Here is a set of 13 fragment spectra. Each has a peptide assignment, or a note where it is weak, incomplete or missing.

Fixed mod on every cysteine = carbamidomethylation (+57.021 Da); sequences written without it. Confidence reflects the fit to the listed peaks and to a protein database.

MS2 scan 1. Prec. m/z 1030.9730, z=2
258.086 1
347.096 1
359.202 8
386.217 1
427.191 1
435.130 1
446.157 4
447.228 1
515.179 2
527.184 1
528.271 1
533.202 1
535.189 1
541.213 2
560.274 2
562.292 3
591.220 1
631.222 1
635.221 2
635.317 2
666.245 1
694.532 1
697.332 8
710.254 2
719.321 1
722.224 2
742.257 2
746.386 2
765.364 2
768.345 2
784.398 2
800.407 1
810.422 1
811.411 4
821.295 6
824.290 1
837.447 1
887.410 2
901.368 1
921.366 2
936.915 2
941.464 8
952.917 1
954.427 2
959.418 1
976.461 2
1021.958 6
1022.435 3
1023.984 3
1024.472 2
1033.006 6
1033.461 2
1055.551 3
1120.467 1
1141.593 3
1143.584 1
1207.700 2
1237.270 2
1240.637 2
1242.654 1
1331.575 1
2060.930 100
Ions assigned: {"y3": 359.202, "y5": 560.274, "y6": 697.332, "y7": 810.422, "y8": 941.464, "y10": 1141.593, "y11": 1240.637, "y16^2": 952.917, "b5": 533.202, "b7": 821.295, "b10": 1120.467, "y10-H2O^2": 562.292, "p-H2O^2": 1021.958, "p": 2060.930}
Assignment: VGECSCQVSLMLHNSPSR
Confidence: secure, 99%
Share of listed intensity explained: 64%
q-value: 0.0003
From protein: Myosin light chain kinase, smooth muscle (Mylk, Q6PDN3)
Location: 788-805
Neutral mass: 2059.931 Da
Order not fixed by the main ion series: V1-G2, E3-S5, C6-Q7, S9-L10, N14-S15, P16-R18

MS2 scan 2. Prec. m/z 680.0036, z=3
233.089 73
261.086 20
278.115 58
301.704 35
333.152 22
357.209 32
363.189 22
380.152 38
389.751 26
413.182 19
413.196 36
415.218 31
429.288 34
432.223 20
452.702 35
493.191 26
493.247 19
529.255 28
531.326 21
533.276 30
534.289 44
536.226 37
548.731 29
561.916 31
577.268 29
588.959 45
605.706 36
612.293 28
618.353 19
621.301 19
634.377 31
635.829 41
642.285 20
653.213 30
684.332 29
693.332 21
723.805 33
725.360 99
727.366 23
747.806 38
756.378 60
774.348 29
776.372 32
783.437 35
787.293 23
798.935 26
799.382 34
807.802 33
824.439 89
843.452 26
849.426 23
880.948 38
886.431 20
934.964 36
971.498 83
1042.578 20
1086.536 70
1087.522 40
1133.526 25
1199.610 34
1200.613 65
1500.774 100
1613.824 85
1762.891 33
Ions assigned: {"y3": 432.223, "y6": 725.360, "y6^2": 363.189, "y7": 824.439, "y8": 971.498, "y9": 1086.536, "y10": 1199.610, "y11^2": 635.829, "y14": 1613.824, "y15^2": 880.948, "b2": 278.115, "b2-NH3": 261.086, "b5-H2O": 621.301, "LTEA internal": 415.218}
Assignment: YNFLTEALDFVGVHQER
Confidence: secure, 99%
Share of listed intensity explained: 30%
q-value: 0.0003
From protein: Nucleoporin NUP188 (Nup188, Q6ZQH8)
Location: 1413-1429
Neutral mass: 2036.989 Da
Order not fixed by the main ion series: Y1-N2, L4-E6, G12-H14, Q15-R17

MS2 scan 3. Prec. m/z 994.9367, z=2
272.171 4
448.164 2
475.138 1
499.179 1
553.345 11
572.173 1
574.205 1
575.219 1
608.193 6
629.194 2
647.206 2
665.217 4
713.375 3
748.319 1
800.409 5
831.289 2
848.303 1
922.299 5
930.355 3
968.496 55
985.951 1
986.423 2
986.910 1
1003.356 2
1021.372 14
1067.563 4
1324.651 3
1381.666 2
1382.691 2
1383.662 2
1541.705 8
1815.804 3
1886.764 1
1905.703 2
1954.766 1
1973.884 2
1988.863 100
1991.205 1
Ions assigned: {"y2": 272.171, "y5": 553.345, "y6": 713.375, "p-H2O^2": 985.951, "p-NH3^2": 986.423, "p": 1988.863}
Assignment: CNNATVDWEWCAPLPR
Confidence: uncertain, 60%
Neutral mass: 1987.859 Da

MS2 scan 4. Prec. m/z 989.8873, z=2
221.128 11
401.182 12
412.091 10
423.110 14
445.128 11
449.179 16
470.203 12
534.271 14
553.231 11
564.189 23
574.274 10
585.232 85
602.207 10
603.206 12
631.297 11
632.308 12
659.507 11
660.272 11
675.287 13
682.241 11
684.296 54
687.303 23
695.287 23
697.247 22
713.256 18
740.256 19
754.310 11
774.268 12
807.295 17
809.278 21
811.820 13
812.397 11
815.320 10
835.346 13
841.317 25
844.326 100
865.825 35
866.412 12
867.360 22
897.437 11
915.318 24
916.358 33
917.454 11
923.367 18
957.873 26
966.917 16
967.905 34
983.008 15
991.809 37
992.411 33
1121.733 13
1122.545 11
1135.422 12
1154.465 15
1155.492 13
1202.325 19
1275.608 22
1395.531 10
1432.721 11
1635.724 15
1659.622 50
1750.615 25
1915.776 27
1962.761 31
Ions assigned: {"y3": 470.203, "y4": 585.232, "y5": 684.296, "y6": 844.326, "y8": 1154.465, "y12": 1659.622, "y13^2": 865.825, "y14^2": 916.358, "b6": 697.247, "b9": 1135.422, "b4-H2O": 449.179, "b7-H2O": 807.295, "a2": 221.128}
Assignment: FTAM(ox)DDQYFCVDCYK
Confidence: secure, 99%
Share of listed intensity explained: 35%
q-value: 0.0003
From protein: Four and a half LIM domains 4 (Fhl4, Q8CDC8)
Location: 199-213
Neutral mass: 1977.760 Da
Order not fixed by the main ion series: M4-D6, Y8-F9, C13-K15

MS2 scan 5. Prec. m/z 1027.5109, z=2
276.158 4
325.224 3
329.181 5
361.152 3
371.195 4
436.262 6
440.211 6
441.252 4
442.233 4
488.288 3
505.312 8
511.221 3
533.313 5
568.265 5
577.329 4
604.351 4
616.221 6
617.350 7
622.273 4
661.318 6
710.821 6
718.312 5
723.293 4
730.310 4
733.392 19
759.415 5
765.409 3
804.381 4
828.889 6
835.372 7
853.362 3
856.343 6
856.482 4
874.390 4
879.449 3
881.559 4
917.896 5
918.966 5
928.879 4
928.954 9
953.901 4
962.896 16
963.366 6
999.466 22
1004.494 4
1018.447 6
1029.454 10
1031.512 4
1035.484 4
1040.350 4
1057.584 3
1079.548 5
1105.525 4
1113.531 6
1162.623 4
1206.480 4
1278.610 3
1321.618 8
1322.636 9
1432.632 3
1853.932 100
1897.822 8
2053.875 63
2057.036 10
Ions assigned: {"y2": 276.158, "y9": 999.466, "y12": 1321.618, "y12^2": 661.318, "y17": 1853.932, "b7": 733.392, "y17-NH3^2": 918.966, "PPPLQ internal": 533.313}
Assignment: EAPPPLQPPQPPSPTEDEK
Confidence: probable, 90%
Share of listed intensity explained: 33%
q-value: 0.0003
From protein: Glucosidase 2 subunit beta (Prkcsh, O08795)
Location: 330-348
Neutral mass: 2053.007 Da
Order not fixed by the main ion series: E1-A2, P3-Q7, P8-Q10, P11-D17, E18-K19

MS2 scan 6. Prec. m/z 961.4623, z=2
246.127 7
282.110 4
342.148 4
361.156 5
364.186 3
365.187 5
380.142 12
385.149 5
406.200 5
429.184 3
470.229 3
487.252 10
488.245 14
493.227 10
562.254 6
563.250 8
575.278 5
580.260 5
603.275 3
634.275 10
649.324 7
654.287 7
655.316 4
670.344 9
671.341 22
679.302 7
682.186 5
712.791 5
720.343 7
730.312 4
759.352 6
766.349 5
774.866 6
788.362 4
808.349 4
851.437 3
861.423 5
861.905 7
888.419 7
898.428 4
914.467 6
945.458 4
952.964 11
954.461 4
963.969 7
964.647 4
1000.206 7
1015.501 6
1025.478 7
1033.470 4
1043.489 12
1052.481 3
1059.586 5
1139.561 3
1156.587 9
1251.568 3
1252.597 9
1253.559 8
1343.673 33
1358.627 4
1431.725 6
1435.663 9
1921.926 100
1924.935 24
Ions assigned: {"y4": 487.252, "y6": 671.341, "y8": 914.467, "y9": 1043.489, "y10": 1156.587, "b3": 364.186, "b4": 493.227, "b5": 580.260, "b6": 766.349, "b10": 1251.568, "b12": 1435.663, "b15^2": 888.419, "y4-NH3": 470.229, "y9-H2O": 1025.478, "y10-NH3": 1139.561, "b5-H2O": 562.254, "b7-H2O": 861.423, "p-NH3^2": 952.964, "p": 1921.926, "LYE internal": 406.200}
Assignment: SLYESWLEKDPSPENK
Confidence: secure, 99%
Share of listed intensity explained: 45%
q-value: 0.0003
From protein: N-acetylated-alpha-linked acidic dipeptidase 2 (Naalad2, Q9CZR2)
Location: 482-497
Neutral mass: 1920.910 Da
Order not fixed by the main ion series: S1-Y3, K9-D10, P11-S12, P13-N15

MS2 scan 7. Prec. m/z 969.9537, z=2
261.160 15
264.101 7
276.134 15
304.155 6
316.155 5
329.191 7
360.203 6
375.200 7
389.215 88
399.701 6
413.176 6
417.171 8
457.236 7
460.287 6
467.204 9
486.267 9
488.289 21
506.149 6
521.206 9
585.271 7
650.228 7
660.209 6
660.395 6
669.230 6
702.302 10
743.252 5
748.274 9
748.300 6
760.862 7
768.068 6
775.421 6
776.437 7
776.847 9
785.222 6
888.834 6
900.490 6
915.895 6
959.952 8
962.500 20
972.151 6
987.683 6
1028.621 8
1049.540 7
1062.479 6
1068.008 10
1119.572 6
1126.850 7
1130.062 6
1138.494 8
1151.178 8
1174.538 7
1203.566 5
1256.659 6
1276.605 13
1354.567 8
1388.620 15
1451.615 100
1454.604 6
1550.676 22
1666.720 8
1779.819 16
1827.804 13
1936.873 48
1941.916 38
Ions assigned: {"y9": 1138.494, "y11": 1354.567, "y12": 1451.615, "y13": 1550.676, "b2": 261.160, "b3": 389.215, "b4": 488.289, "b8": 900.490}
Assignment: IFQVPSEVM(ox)DDVMQER
Confidence: uncertain, 55%
Next best: IFQVPSEVMDDVM(ox)QER [outside chance, 35%]
From protein: Spermatogenesis-associated protein 19, mitochondrial (Spata19, Q9DAQ9)
Location: 111-126
Neutral mass: 1937.893 Da

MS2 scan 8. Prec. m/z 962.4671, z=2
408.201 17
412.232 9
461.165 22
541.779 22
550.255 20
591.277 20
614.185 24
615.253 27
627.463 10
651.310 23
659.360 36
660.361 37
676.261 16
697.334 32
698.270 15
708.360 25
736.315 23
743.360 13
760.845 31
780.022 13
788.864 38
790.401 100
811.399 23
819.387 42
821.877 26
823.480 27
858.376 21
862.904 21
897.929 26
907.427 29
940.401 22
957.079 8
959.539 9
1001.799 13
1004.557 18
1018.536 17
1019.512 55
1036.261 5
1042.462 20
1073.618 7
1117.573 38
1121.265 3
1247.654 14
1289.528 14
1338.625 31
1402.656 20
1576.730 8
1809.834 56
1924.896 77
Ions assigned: {"y5": 659.360, "y6": 790.401, "y9": 1117.573, "y13": 1576.730, "y13^2": 788.864, "b5": 550.255, "b9": 1019.512, "b12": 1402.656}
Assignment: LYASDQEVLDMHSFLR
Confidence: probable, 90%
Share of listed intensity explained: 26%
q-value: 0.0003
From protein: Protein PML (Pml, Q60953)
Location: 342-357
Neutral mass: 1922.920 Da
Order not fixed by the main ion series: L1-A3, S4-D5, Q6-E7, V8-L9, S13-R16

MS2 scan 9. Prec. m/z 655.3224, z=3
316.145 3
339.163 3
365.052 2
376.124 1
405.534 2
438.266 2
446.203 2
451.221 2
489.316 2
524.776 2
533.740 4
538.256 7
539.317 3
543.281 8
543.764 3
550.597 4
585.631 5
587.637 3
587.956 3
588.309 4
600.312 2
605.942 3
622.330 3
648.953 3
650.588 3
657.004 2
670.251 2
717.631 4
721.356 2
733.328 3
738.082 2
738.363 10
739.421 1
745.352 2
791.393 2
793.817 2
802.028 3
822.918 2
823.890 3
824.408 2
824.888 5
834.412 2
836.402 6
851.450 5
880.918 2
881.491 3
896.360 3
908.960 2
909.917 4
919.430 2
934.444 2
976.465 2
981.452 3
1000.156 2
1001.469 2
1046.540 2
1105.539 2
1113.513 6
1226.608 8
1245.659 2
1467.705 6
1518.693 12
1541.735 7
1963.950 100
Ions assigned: {"y4": 538.256, "y6": 738.363, "y7": 851.450, "y11^2": 622.330, "y13": 1518.693, "y14^2": 823.890, "b8": 919.430, "b9": 976.465, "b10": 1113.513, "b11": 1226.608, "b14": 1541.735, "y7-NH3": 834.412, "b8-H2O^2": 451.221, "p": 1963.950}
Assignment: GFLKDCPTGHLTVDEFK
Confidence: secure, 99%
Share of listed intensity explained: 55%
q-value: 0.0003
From protein: Hippocalcin-like protein 1 (Hpcal1, P62748)
Location: 33-49
Neutral mass: 1962.945 Da
Order not fixed by the main ion series: G1-L3, D5-C6, P7-T8, T12-V13, E15-K17

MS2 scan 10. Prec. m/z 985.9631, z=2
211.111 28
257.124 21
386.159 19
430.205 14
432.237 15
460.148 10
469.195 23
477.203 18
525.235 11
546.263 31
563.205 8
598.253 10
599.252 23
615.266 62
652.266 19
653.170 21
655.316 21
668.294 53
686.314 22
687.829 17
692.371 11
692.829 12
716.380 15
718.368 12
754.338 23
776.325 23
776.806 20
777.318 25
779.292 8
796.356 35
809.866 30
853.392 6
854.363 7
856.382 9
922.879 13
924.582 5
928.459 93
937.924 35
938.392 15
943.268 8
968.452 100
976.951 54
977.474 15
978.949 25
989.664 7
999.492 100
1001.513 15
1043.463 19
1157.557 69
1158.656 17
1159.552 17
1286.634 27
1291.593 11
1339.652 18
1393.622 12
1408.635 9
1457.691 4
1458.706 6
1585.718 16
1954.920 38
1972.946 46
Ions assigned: {"y4": 546.263, "y6": 716.380, "y8": 928.459, "y9": 999.492, "y11": 1157.557, "y14": 1457.691, "b2": 257.124, "b5": 615.266, "b6": 686.314, "b10": 1043.463, "b5-NH3": 598.253, "b6-H2O": 668.294, "b7-H2O": 796.356, "b8-H2O": 853.392, "b8-NH3": 854.363, "b14-NH3": 1408.635, "p-H2O^2": 976.951, "y14 M+1": 1458.706}
Assignment: QQEQTAQGTAPDAVDQQR
Confidence: secure, 99%
Share of listed intensity explained: 42%
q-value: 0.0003
From protein: Lipopolysaccharide-responsive and beige-like anchor protein (Lrba, Q9ESE1)
Location: 1276-1293
Neutral mass: 1969.912 Da
Order not fixed by the main ion series: E3-Q4, G8-T9, P11-D12, A13-V14, D15-R18

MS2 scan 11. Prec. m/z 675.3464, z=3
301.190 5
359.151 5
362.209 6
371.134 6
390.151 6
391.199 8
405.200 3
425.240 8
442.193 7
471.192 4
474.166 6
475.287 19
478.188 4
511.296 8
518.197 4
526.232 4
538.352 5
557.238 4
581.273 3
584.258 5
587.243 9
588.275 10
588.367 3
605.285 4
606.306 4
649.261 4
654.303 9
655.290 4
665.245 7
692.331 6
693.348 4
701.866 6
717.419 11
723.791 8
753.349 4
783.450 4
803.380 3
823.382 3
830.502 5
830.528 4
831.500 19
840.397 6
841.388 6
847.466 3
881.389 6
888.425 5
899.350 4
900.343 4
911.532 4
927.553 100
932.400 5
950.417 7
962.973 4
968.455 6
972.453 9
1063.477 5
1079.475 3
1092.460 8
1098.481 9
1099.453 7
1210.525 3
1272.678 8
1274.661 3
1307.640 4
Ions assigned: {"y3": 362.209, "y4": 475.287, "y5": 588.367, "y6": 717.419, "y7": 830.502, "y8": 927.553, "y11": 1272.678, "y17^2": 962.973, "b6": 605.285, "b9": 968.455, "b12": 1307.640, "y12-NH3^2": 701.866, "b9-H2O": 950.417, "b10-H2O": 1079.475}
Assignment: VVDGSFFSEEPLELLSQK
Confidence: secure, 99%
Share of listed intensity explained: 39%
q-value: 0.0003
From protein: Carboxylesterase 5A (Ces5a, Q6AW46)
Location: 313-330
Neutral mass: 2023.017 Da
Order not fixed by the main ion series: V2-F6, S8-E9, S16-K18

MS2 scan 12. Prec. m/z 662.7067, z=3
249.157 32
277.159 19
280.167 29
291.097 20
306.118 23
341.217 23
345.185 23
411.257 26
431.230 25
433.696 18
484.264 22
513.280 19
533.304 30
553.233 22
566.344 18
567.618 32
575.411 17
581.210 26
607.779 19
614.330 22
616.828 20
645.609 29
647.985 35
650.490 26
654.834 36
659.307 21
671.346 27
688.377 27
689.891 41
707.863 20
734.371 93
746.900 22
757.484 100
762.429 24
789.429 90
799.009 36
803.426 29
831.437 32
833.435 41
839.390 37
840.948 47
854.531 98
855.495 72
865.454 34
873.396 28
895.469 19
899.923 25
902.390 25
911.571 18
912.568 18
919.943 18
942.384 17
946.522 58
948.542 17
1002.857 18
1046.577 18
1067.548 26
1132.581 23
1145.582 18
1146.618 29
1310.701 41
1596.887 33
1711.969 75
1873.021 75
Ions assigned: {"y7": 757.484, "y8": 854.531, "y9": 911.571, "y15": 1596.887, "y16^2": 855.495, "y17": 1873.021, "b2": 277.159, "b6": 789.429, "b10": 1132.581, "b12-H2O^2": 654.834, "a2": 249.157, "IYHV internal": 513.280, "y9 M+1": 912.568}
Assignment: LYIYHVTGQGPPSLLLSK
Confidence: probable, 90%
Share of listed intensity explained: 30%
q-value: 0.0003
From protein: Protein FAM91A1 (Fam91a1, Q3UVG3)
Location: 536-553
Neutral mass: 1985.098 Da
Order not fixed by the main ion series: Y4-V6, T7-Q9, P12-K18

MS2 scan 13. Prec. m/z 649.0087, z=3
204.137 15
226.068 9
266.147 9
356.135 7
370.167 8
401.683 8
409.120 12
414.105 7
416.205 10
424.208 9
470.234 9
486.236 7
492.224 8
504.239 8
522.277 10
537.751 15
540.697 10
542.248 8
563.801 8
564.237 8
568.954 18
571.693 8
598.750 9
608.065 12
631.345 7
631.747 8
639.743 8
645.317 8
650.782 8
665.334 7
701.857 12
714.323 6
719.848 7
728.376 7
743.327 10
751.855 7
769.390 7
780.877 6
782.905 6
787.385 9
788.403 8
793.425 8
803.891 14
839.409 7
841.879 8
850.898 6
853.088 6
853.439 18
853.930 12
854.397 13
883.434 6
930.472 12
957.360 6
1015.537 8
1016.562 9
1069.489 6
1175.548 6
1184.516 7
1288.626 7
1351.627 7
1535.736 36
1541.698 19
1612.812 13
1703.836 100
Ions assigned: {"y2": 204.137, "y4": 416.205, "y8": 930.472, "y9^2": 522.277, "y12^2": 719.848, "y13": 1535.736, "y14^2": 803.891, "y15": 1703.836, "b9": 1015.537, "PAP internal": 266.147}
Assignment: KIPAPEHEIHYTLPDGK
Confidence: probable, 90%
Share of listed intensity explained: 32%
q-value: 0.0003
From protein: Actin-like protein 7A (Actl7a, Q9QY84)
Location: 296-312
Neutral mass: 1944.004 Da
Order not fixed by the main ion series: K1-I2, E6-E8, H10-L13, P14-D15, G16-K17

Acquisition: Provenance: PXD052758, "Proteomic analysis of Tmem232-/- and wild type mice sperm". Taxonomy: Mus musculus. Proteolytic enzyme: trypsin. Measured on timsTOF Pro. Fragment peaks have been charge-reduced to 1+ wherever their charge could be determined.